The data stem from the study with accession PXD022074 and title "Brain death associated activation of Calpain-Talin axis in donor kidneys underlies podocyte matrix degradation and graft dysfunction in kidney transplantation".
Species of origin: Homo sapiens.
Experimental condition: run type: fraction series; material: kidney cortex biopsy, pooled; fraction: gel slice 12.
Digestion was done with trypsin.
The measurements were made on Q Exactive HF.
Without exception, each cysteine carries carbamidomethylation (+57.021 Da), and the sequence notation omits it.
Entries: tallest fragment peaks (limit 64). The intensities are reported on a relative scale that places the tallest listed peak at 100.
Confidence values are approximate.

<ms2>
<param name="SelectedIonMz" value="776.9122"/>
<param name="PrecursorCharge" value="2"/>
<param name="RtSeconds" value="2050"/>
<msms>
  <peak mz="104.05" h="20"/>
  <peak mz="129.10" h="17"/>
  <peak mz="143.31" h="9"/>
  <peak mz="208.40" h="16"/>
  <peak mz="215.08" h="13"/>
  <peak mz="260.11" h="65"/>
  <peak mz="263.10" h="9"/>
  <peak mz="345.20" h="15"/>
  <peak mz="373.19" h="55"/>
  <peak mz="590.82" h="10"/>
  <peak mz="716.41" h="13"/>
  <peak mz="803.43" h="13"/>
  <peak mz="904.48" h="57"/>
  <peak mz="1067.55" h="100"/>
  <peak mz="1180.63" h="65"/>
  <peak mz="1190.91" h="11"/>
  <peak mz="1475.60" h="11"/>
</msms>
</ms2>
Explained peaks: 716.41 -> y7, 803.43 -> y8 +S, 904.48 -> y9 +T, 1067.55 -> y10 +Y, 1180.63 -> y11 +I, 590.82 -> y11^2+, 260.11 -> b3 +GAM, 373.19 -> b4 +I, 129.10 -> y1-H2O, 345.20 -> a4, 104.05 -> M immonium
Peptide call: GAMIIYTSGTTGRPK 90%
Molecular formula: C67H113N19O21S
Calculated mass: 1551.8079 Da
Mass error: +1.2 ppm
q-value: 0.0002
Protein: Malonate--CoA ligase ACSF3, mitochondrial (ACSF3, Q4G176)
Location: 196-210
Organism: Homo sapiens
Observed mass: 1551.810 Da
Residues the ladder does not order: G1-M3, G9-K15